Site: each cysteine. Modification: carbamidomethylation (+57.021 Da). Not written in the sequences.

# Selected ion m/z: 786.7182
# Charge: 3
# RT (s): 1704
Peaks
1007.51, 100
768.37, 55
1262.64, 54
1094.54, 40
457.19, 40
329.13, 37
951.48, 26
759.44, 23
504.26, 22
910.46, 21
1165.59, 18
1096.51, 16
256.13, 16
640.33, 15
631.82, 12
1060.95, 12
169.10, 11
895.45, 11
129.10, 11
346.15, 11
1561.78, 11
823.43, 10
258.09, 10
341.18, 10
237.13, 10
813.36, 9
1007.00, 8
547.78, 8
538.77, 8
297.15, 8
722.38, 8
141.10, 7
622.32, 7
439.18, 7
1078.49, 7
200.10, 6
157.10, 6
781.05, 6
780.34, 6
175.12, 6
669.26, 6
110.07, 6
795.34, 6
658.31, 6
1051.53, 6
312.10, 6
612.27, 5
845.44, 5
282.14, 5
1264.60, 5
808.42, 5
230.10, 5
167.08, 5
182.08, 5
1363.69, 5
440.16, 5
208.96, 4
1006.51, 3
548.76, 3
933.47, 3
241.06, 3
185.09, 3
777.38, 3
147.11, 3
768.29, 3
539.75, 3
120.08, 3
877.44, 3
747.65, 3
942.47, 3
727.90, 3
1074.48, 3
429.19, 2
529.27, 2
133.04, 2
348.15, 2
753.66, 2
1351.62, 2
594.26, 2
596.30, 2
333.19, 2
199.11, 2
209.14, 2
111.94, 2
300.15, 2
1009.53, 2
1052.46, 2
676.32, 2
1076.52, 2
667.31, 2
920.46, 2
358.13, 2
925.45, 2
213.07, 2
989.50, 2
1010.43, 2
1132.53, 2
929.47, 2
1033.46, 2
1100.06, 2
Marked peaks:
- y1, 182.08
- y6, 722.38
- y7, 823.43
- y8, 910.46
- y9, 1007.51
- y9++, 504.26
- y10, 1094.54
- y10++, 547.78
- y11, 1165.59
- y12, 1262.64
- y12++, 631.82
- y13, 1363.69
- y15, 1561.78
- y16++, 845.44
- y18++, 951.48
- b2, 258.09
- b3, 329.13
- b4, 457.19
- b6, 669.26
- b10, 1096.51
- b10++, 548.76
- b12, 1264.60
- b13, 1351.62
- b13++, 676.32
- y9-H2O, 989.50
- y10-H2O, 1076.52
- y10-H2O++, 538.77
- y18-H2O++, 942.47
- y19-H2O++, 1006.51
- y19-NH3++, 1007.00
- b4-H2O, 439.18
- b4-NH3, 440.16
- b7-NH3, 780.34
- b10-H2O, 1078.49
- b10-H2O++, 539.75
- b13-H2O++, 667.31
- a1, 133.04
- a2, 230.10
- a4, 429.19
- precursor-NH3+++, 781.05
- PA-CO internal, 141.10
- SP-CO internal, 157.10
- SP-H2O internal, 167.08
- PA internal, 169.10
- SP internal, 185.09
- PT internal, 199.11
- AQ internal, 200.10
- PAS internal, 256.13
- PTT-H2O internal, 282.14
- PAQ internal, 297.15
- PTT internal, 300.15
- PDK internal, 341.18
- PSTSR internal, 529.27
- PDKPTT internal, 640.33
Proposed sequence: CPAQPDKPTTPASPSTSRPSLY
How sure: 99%
Modified residues: only the fixed ones | Chemical formula: C101H160N28O35S | Theoretical neutral mass: 2357.1322 Da | Cleavages seen: 14 of 21 | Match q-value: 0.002 | Protein's organism: Homo sapiens | Neutral mass: 2357.133 Da | Peptide ends: one end was not made by the enzyme | Order not fixed by the main ion series: C1-P2, P5-D6, P8-T9, S17-L21

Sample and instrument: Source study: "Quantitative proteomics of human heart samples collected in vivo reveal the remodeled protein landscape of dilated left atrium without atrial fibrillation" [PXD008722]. The specimen is from Homo sapiens. Deep label-free proteomics of cardiac biopsies taken during mitral valve surgery from patients with mitral valve regurgitation and dilated left atrium but no atrial fibrillation, comparing right atrium, left atrium and left ventricle. These runs cover only right atrial biopsies from three individuals, each pre-fractionated into 12 high-pH fractions. Conditions of this sample: material: right atrium biopsy; clinical group: mitral valve regurgitation; fraction: 9. Proteins were digested with trypsin. Fragmentation: HCD; instrument: Q Exactive.